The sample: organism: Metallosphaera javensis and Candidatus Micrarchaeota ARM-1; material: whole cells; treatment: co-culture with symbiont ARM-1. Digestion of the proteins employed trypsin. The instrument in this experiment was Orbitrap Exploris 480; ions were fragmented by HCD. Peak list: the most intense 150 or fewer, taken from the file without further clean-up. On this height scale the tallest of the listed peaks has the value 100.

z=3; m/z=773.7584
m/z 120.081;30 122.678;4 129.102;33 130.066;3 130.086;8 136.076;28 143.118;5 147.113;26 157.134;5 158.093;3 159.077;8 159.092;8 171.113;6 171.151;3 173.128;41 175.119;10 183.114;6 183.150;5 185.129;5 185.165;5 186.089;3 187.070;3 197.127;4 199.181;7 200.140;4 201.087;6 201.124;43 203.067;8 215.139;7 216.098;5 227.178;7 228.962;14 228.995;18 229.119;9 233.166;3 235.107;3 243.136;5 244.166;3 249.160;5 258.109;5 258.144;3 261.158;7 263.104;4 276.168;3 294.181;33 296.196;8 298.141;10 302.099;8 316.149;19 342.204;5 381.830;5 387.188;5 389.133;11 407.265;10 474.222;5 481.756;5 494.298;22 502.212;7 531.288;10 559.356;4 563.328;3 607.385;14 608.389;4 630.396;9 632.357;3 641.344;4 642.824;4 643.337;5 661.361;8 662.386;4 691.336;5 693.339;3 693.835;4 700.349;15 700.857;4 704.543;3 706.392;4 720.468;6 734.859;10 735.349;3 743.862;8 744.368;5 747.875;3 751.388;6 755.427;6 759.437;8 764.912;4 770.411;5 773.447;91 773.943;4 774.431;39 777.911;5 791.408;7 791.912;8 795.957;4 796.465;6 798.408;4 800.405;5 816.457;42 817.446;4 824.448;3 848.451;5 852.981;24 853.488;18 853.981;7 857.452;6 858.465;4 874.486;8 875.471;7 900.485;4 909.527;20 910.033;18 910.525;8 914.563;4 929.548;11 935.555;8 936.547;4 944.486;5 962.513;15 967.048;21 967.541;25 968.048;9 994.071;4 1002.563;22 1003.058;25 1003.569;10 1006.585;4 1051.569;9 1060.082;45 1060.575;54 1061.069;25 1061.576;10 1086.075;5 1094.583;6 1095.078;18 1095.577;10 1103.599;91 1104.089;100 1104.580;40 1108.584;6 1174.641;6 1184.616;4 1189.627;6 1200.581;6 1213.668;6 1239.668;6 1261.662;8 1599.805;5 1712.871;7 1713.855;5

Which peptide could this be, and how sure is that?
ISDADINSIRDLANTILSLFK
Certainty: 99%
Lower-ranked matches: none

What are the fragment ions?
* 1103.599 = y20(2+)
* 1060.575 = y19(2+) 13C
* 1060.082 = y19(2+)
* 201.124 = b2
* 173.128 = a2
* 129.102 = y1-H2O
* 294.181 = y2
* 120.081 = immonium F
* 147.113 = y1
* 1061.069 = y19(2+) 13C2
* 967.541 = y17(2+) 13C
* 1003.058 = y18(2+) 13C
* 852.981 = y15(2+)
* 494.298 = y4
* 1002.563 = y18(2+)
* 967.048 = y17(2+)
* 909.527 = y16(2+)
* 316.149 = b3
* 910.033 = y16(2+) 13C
* 853.488 = y15(2+) 13C
* 1095.078 = y20-NH3(2+)
* 607.385 = y5
* 389.133 = int SDAD
* 407.265 = y3
* 1095.577 = y20-NH3(2+) 13C
* 1061.576 = y19(2+) 13C3
* 298.141 = b3-H2O
* 1003.569 = y18(2+) 13C2
* 1051.569 = y19-NH3(2+)
* 968.048 = y17(2+) 13C2
* 229.119 = int DI
* 935.555 = y8
* 302.099 = int DAD
* 791.912 = b15-H2O(2+) 13C
* 159.077 = int DA-CO
* 130.086 = y1-NH3
* 203.067 = int SD
* 791.408 = b15-H2O(2+)
* 502.212 = b5
* 1712.871 = b16
* 261.158 = int LF
* 215.139 = int TI
* 796.465 = y14(2+) 13C
* 183.114 = b2-H2O
* 720.468 = y6
* 1094.583 = y20-H2O(2+)
* 1200.581 = b11
* 800.405 = b15(2+)
* 157.134 = int LA-CO
* 185.129 = int LA
* 216.098 = int NT
* 387.188 = b4
* 474.222 = a5
* 1599.805 = b15
* 1006.585 = y9
* 608.389 = y5 13C
* 795.957 = y14(2+)
* 197.127 = int TI-H2O
* 187.070 = int DA
* 186.089 = int AN
* 233.166 = int LF-CO
* 158.093 = int AN-CO